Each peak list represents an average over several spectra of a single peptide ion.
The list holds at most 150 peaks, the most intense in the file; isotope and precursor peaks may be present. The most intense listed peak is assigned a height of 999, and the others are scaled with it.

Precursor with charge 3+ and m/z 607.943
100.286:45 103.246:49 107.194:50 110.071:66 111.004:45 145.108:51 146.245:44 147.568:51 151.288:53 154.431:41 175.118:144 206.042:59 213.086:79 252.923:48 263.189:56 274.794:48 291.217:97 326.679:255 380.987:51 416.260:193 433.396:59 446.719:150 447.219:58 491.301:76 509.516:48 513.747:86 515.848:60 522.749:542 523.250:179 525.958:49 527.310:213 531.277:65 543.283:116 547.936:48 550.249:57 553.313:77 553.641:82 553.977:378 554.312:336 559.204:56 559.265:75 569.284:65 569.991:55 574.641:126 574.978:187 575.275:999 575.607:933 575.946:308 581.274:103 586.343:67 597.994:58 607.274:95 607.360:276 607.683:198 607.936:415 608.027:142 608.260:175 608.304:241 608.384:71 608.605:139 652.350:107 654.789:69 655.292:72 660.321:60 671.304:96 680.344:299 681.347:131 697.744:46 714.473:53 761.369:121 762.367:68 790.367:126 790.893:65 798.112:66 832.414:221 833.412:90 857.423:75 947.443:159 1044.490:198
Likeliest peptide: [+144.1021]-LSES[+79.9663]HPDATEDLQR
Confidence: 0.65
Other contenders: [+144.1021]-LS[+79.9663]ESHPDATEDLQR (confidence 0.35)
These differ only in where the modification sits.
Interpreted peaks for the first candidate:
110.071 H immonium
145.108 tag ion
175.118 y1
213.086 int(PD)
416.260 y3
446.719 b7-H3PO4(2+)
447.219 b7-H3PO4(2+) M+1
513.747 y9-H2O(2+)
522.749 y9(2+)
523.250 y9(2+) M+1
531.277 y4
543.283 b4-H3PO4
575.275 precursor-H3PO4(3+)
575.607 precursor-H3PO4(3+) M+1
575.946 precursor-H3PO4(3+) M+2
607.936 precursor(3+)
654.789 b11-H3PO4(2+)
655.292 b11-H3PO4(2+) M+1
660.321 y5
680.344 b5-H3PO4
681.347 b5-H3PO4 M+1
761.369 y6
762.367 y6 M+1
832.414 y7
833.412 y7 M+1
947.443 y8
1044.490 y9

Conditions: Organism(s): Plasmodium falciparum. Peptide fragmentation: HCD.